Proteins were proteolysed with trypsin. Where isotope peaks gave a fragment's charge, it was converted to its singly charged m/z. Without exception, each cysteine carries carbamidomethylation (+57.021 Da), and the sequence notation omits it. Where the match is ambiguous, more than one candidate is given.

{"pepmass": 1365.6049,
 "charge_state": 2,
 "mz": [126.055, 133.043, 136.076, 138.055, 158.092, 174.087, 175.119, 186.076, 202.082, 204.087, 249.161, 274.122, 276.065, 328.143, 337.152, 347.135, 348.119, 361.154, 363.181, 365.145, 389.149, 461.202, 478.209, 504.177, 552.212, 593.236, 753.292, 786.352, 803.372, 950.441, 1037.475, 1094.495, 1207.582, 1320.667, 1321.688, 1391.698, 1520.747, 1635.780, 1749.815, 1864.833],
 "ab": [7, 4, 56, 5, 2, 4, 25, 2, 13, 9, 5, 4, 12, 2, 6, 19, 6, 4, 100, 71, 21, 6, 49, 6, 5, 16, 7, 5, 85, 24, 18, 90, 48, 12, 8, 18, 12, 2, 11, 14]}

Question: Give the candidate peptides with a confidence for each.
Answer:
* NSYICDIDNDEALLGSFPIDDGMR (99%)

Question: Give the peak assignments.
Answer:
133.043: imm. C(cam)
136.076: imm. Y
158.092: y1-NH3
174.087: a2
175.119: y1
202.082: b2
274.122: IC internal
276.065: CD internal
337.152: a3
347.135: b3-H2O
348.119: b3-NH3
363.181: y3
365.145: b3
389.149: ICD internal
461.202: b4-NH3
478.209: y4
504.177: CDID internal
552.212: YICD internal
593.236: y5
753.292: b6
786.352: y7-NH3
803.372: y7
950.441: y8
1037.475: y9
1094.495: y10
1207.582: y11
1320.667: y12
1391.698: y13
1520.747: y14
1635.780: y15
1749.815: y16
1864.833: y17

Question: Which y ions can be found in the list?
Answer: y1, y3, y4, y5, y7, y8, y9, y10, y11, y12, y13, y14, y15, y16 and y17.

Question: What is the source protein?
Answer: Tubulin-folding cofactor B (LOC118276165, A0A9R0F7L4, Spodoptera frugiperda), residues 64 to 87; it is shared, with other genes numbering 1.